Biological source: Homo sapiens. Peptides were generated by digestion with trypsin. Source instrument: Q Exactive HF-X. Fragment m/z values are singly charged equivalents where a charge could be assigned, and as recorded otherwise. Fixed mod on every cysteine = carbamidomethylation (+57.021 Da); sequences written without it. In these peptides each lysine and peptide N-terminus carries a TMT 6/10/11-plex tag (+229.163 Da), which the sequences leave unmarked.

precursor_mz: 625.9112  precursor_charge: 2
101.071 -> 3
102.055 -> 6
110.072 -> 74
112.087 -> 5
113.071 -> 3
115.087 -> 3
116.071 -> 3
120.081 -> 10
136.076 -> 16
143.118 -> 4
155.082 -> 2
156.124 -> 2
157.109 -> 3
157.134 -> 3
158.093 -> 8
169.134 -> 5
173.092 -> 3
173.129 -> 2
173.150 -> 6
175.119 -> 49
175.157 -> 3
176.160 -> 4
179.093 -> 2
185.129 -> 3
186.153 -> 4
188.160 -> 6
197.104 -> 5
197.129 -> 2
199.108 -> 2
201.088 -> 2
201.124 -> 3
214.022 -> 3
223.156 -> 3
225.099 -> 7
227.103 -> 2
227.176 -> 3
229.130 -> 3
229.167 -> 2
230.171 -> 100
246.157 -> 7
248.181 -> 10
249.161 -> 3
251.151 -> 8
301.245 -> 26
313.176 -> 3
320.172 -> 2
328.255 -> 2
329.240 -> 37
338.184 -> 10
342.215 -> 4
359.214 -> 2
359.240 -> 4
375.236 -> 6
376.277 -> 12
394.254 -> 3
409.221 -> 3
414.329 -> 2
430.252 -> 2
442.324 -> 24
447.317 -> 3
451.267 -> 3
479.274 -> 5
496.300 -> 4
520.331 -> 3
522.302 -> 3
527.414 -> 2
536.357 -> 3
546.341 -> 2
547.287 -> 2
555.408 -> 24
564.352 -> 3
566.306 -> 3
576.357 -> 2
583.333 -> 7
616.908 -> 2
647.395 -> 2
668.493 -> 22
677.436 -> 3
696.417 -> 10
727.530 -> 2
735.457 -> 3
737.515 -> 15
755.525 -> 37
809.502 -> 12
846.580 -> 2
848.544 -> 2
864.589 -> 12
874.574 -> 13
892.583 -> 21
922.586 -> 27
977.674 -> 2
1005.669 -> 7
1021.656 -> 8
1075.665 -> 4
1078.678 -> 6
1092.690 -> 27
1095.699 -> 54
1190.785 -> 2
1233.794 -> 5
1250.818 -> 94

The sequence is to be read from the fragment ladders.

The precursor ion at m/z 625.9112 carries charge 2+, so its neutral mass is 1249.808 Da.

Beginning at water plus a proton (19.018), read the y ions from the C-terminus:
y1 175.119: +156.101 = R
y2 246.157: +71.038 = A
y3 359.240: +113.083 = L/I
y4 496.300: +137.060 = H
y5 583.333: +87.033 = S
y6 696.417: +113.084 = L/I
y7 809.502: +113.085 = L/I
y8 922.586: +113.084 = L/I
End of the y ladder to MH+: 328.23 = V with the terminal +229.16

b series from the N-terminal end, starting value H+ (1.007):
b1 329.240: +328.233 = V with the terminal +229.16
b2 442.324: +113.084 = L/I
b3 555.408: +113.084 = L/I
b4 668.493: +113.085 = L/I
b5 755.525: +87.032 = S
b6 892.583: +137.058 = H
b7 1005.669: +113.086 = L/I
Last b ion to whole peptide (MH+, less water): 227.14 = a mass that would fit A + R, or L/I + N, or Q + V

Record: peptide VLLLSHLAR, matched; mass 1249.807 Da, calculated. Telling L from I takes more than these masses.

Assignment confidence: 0.99
Labelled peaks:
  230.171 whole tag
  1250.818 precursor
  110.072 imm H
  175.119 y1
  329.240 b1
  755.525 b5
  922.586 y8
  301.245 a1
  555.408 b3
  442.324 b2
  668.493 b4
  892.583 b6
  737.515 b5-H2O
  874.574 b6-H2O
  864.589 a6
  809.502 y7
  696.417 y6
  338.184 internal LSH
  251.151 internal HL
  158.093 y1-NH3
  1005.669 b7
  225.099 internal SH
  583.333 y5
  246.157 y2
  112.087 imm R-NH3
  479.274 y4-NH3
  197.104 internal SH-CO
  496.300 y4
  359.240 y3
  342.215 y3-NH3
  229.130 y2-NH3
  223.156 internal HL-CO
  451.267 internal LLSH
  566.306 y5-NH3
  157.134 internal LA-CO
  185.129 internal LA
  227.176 internal LL
  409.221 internal SHLA
  157.109 y1-H2O
  201.124 internal LS
  173.129 internal LS-CO
  320.172 internal LSH-H2O
  414.329 a2
  616.908 precursor-H2O(2+)
  527.414 a3
  727.530 a5
  977.674 a7